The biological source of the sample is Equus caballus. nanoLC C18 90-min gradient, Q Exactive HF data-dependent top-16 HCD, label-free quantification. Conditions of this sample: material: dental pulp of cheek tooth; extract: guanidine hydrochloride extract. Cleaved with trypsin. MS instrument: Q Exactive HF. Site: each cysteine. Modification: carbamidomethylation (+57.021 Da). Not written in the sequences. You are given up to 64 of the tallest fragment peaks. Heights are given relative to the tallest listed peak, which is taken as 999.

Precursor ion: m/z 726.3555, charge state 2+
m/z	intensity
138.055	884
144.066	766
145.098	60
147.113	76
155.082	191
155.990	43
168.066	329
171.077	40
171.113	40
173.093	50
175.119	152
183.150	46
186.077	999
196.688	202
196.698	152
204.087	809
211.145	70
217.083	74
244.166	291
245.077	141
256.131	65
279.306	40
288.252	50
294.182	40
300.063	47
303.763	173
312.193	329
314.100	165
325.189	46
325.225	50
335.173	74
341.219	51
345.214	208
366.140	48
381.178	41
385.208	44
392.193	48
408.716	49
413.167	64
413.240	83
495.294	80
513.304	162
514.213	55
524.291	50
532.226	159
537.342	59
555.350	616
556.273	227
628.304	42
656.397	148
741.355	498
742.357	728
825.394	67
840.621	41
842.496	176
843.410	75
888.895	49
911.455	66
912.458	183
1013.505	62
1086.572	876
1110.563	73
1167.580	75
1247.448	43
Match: DESVTPLTPK with O-linked sugar of composition HexNAc1Hex1 (+365.132 Da); the site is not settled
Match confidence: good
Runners-up: none
Annotated peaks:
138.055  HexNAc fragment oxonium
144.066  HexNAc fragment oxonium
147.113  y1
168.066  HexNAc-2H2O oxonium
183.150  int(PL-CO)
186.077  HexNAc-H2O oxonium
204.087  HexNAc oxonium
211.145  int(PL)
217.083  a2
244.166  y2
245.077  b2
294.182  int(TPL-H2O)
312.193  int(TPL)
314.100  b3-H2O
345.214  y3
366.140  HexHexNAc oxonium
385.208  int(SVTP)
413.167  b4-H2O
413.240  y8-NH3++
514.213  b5-H2O
532.226  b5
537.342  y5-H2O
555.350  y5
656.397  y6
742.357  b7
825.394  b8-H2O
842.496  y8
843.410  b8
1086.572  Y0